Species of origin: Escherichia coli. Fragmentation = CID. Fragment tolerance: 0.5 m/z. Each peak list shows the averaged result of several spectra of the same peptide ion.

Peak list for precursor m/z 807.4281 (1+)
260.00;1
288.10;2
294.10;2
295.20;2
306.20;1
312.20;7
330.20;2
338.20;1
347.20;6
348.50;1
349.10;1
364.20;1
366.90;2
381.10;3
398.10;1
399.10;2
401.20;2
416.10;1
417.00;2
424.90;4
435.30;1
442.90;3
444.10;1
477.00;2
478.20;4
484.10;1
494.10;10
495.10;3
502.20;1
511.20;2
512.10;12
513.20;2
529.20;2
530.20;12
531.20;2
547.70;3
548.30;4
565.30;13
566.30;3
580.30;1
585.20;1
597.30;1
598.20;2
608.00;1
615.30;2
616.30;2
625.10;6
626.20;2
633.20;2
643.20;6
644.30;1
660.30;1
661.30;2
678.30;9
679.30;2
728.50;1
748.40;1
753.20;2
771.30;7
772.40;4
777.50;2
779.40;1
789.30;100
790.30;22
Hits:
- EISMSIK	99%
Formula: C34H62N8O12S; Theoretical neutral mass: 806.4208 Da; Explained intensity: 47%; From protein: Small ribosomal subunit protein uS13 (rpsM, P0A7S9); Protein positions: 72-78; Taxon: Escherichia coli
What each peak is:
789.30  p-H2O
565.30  y5
530.20  b5-H2O
678.30  y6
478.20  y4
566.30  y5 13C
531.20  b5-H2O 13C
679.30  y6 13C